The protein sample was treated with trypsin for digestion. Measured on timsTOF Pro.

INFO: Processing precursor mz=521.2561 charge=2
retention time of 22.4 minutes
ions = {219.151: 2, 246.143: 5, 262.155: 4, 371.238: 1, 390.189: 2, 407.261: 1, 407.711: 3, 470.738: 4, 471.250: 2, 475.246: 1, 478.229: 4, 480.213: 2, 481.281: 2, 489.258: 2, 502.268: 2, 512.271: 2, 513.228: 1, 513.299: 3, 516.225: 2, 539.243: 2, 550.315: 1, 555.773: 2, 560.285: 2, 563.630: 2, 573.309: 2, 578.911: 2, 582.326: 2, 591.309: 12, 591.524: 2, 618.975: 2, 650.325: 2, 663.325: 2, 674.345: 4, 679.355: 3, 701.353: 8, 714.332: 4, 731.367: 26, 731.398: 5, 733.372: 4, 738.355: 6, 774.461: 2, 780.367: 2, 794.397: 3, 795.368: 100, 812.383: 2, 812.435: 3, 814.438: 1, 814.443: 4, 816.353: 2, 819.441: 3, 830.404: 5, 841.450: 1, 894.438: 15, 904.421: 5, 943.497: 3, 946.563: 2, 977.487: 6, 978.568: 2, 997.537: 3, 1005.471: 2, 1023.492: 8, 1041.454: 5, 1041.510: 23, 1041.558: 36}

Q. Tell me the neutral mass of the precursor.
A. A neutral mass of 1040.498 Da follows from (m/z − 1.00728) × 2.

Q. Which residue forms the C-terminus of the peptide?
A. Arginine, symbol R.

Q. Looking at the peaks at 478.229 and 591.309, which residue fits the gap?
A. That is a gap of 113.080, so it matches leucine or isoleucine (L/I) (residue mass 113.084).

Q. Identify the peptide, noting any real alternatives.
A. FVGM(+15.99)LTDSR [very strong, 99%]

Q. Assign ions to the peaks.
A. y2 262.16, y4 478.23, y5 591.31, y6 738.36, y7 795.37, y8 894.44, b7 780.37, y5-H2O 573.31, a2 219.15, parent-CH4SO^2+ 489.26, parent 1041.51

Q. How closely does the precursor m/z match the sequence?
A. Since the calculated m/z is 521.2553, the error works out to +1.5 ppm.

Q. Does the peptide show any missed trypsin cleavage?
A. Zero missed sites.

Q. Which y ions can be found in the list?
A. y2, y4, y5, y6, y7 and y8.